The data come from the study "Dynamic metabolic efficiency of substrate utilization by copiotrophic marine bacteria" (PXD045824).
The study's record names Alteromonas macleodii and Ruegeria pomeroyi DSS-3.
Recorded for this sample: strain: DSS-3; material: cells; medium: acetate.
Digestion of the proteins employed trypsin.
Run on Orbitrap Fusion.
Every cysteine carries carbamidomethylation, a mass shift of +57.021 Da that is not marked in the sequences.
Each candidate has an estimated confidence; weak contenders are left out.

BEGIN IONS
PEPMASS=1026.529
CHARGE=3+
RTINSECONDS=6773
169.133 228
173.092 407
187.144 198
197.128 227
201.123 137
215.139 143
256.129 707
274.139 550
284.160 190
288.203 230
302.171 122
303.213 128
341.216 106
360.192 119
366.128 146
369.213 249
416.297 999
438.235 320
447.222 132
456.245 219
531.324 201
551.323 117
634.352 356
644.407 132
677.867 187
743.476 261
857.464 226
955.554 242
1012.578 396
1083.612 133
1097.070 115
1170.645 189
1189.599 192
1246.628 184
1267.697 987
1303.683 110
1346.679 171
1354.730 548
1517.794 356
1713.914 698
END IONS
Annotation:
303.213	y(2)
416.297	y(3)
531.324	y(4)
644.407	y(5)
743.476	y(6)
955.554	y(8)
1012.578	y(9)
1083.612	y(10)
1170.645	y(11)
1267.697	y(12)
634.352	y(12)^2
1354.730	y(13)
677.867	y(13)^2
1517.794	y(14)
1713.914	y(16)
857.464	y(16)^2
173.092	b(2)
274.139	b(3)
256.129	b(3)-H2O
369.213	b(4)-H2O
456.245	b(5)-H2O
169.133	internal PV-CO
187.144	internal TL-CO
197.128	internal PV
201.123	internal LS
215.139	internal TL
284.160	internal TLS-H2O
302.171	internal TLS
360.192	internal PVY
366.128	internal SYD
447.222	internal PVYS
Proposed peptides:
#1 TATLSLNGQSYDLPVYSPSAGPDVIDIRK, 99%
PTMs: none | Molecular formula: C136H217N35O46 | Calculated monoisotopic mass: 3076.5717 Da | Cleavages seen: 15 of 28 | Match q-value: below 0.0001 | Protein: Citrate synthase (gltA, Q5LRH1) | Organism: Ruegeria pomeroyi | Neutral mass: 3076.565 Da